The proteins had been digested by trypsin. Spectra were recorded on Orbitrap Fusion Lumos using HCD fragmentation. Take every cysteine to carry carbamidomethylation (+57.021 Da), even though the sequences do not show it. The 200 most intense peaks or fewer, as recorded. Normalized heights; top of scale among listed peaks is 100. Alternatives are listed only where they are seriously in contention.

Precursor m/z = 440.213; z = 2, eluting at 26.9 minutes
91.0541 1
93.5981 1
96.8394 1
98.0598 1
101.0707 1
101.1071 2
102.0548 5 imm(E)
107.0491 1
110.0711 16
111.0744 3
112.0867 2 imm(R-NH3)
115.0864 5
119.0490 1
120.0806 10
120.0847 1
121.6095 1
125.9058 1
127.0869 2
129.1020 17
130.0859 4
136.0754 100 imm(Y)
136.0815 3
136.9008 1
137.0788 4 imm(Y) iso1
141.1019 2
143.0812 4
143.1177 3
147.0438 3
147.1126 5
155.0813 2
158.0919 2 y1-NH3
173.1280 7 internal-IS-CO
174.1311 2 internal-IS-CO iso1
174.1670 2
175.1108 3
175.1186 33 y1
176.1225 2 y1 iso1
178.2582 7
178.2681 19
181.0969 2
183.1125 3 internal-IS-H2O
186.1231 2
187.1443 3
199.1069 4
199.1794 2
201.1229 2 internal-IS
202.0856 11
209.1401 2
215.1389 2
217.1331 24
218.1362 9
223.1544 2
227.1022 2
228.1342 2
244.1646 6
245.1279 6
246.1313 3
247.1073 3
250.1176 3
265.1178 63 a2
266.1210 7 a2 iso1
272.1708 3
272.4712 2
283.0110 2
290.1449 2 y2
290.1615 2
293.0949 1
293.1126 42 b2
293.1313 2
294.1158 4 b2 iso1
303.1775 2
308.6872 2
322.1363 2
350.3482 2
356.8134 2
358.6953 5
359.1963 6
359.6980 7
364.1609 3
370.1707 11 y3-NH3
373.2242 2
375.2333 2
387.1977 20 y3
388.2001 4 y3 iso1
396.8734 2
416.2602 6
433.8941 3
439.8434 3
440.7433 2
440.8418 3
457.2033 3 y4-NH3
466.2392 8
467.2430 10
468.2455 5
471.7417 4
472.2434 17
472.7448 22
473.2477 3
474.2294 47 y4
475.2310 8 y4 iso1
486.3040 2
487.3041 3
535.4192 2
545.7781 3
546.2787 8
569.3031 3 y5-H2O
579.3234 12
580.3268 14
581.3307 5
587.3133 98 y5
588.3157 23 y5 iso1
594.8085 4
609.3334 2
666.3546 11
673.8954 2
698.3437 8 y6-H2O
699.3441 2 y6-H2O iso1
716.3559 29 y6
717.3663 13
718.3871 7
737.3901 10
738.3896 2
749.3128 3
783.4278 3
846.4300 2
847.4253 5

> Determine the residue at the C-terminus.
R = arginine.

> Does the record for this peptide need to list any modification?
The answer is no.

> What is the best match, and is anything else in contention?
{"YEISPDR": "99%"}

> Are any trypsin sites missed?
Missed cleavages: none.

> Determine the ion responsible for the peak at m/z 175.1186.
The annotation at m/z 175.1186 is y1, which stands for the last residue (R), charge 1+.